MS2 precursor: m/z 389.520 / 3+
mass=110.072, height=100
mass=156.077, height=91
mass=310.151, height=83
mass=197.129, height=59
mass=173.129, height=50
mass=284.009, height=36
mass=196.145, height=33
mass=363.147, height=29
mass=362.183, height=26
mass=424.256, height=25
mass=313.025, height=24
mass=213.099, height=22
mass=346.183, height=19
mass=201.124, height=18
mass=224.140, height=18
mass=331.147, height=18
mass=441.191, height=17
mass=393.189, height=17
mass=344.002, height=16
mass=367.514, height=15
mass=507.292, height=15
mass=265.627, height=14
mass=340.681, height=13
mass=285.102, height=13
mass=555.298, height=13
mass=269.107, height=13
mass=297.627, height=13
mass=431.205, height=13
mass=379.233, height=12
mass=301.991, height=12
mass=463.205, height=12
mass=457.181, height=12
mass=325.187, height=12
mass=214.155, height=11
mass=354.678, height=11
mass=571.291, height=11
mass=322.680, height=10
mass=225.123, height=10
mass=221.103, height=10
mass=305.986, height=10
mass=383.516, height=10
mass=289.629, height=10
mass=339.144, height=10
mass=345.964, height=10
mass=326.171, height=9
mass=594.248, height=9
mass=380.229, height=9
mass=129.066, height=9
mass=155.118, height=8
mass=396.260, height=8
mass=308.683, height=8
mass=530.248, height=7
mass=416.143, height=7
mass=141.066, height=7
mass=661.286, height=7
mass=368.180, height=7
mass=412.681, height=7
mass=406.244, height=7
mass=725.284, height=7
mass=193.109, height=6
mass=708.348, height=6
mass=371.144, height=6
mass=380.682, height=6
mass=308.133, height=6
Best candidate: QLTVMHM[+15.9949]PGH
Confidence: 55%
Close rivals: QLTVM[+15.9949]HMPGH, 40%
Protein's organism: Homo sapiens
Fragment assignments for the leading candidate: 110.072 -> imm(H), 156.077 -> y1, 173.129 -> int. TV-CO, 201.124 -> int. TV, 213.099 -> y2, 214.155 -> a2, 224.140 -> b2-H2O, 225.123 -> b2-NH3, 265.627 -> y5-CH4SO^2+, 269.107 -> int. MH, 285.102 -> int. HM[+15.9949], 297.627 -> y5^2+, 310.151 -> y3, 325.187 -> b3-H2O, 326.171 -> b3-NH3, 331.147 -> y6-CH4SO^2+, 363.147 -> y6^2+, 380.682 -> y7-CH4SO^2+, 383.516 -> p-H2O^3+, 393.189 -> y4-CH4SO, 412.681 -> y7^2+, 416.143 -> int. MHM[+15.9949], 424.256 -> b4-H2O, 431.205 -> y8-CH4SO^2+, 463.205 -> y8^2+, 530.248 -> y5-CH4SO, 555.298 -> b5-H2O, 594.248 -> y5, 661.286 -> y6-CH4SO, 725.284 -> y6

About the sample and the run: The specimen is from Homo sapiens. For these spectra the fragmentation method was HCD.